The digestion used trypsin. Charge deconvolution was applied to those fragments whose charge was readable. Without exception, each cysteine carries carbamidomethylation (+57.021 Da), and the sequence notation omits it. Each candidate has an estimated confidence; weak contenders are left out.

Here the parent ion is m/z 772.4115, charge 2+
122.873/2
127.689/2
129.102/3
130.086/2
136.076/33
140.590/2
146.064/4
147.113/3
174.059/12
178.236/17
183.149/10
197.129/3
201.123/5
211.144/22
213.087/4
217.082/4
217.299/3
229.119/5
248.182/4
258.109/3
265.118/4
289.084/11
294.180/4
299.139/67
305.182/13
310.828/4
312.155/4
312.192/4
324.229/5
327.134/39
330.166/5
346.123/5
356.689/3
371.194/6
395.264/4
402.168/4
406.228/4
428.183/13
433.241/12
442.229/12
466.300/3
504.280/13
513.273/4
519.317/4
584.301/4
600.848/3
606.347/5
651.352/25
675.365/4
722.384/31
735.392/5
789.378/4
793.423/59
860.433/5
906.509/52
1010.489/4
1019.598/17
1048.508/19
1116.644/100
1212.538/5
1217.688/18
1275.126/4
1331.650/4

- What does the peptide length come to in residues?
  14 amino acid residues.

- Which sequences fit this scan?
  YYTPLLAAFAQSAK
Conf.: 99%
Other contenders: n/a

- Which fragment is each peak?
  147.113 [y1 +K] | 305.182 [y3 +SA] | 433.241 [y4 +Q] | 504.280 [y5 +A] | 651.352 [y6 +F] | 722.384 [y7 +A] | 793.423 [y8 +A] | 906.509 [y9 +L] | 1019.598 [y10 +L] | 1116.644 [y11 +P] | 1217.688 [y12 +T] | 327.134 [b2 +YY] | 428.183 [b3 +T] | 129.102 [y1-H2O] | 130.086 [y1-NH3] | 201.123 [y2-NH3] | 299.139 [a2] | 183.149 [int. PL-CO] | 211.144 [int. PL] | 265.118 [int. YT] | 294.180 [int. TPL-H2O] | 312.192 [int. TPL] | 324.229 [int. PLL] | 395.264 [int. PLLA] | 466.300 [int. PLLAA] | 136.076 [immonium Y]

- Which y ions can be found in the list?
  y1, y3, y4, y5, y6, y7, y8, y9, y10, y11 and y12.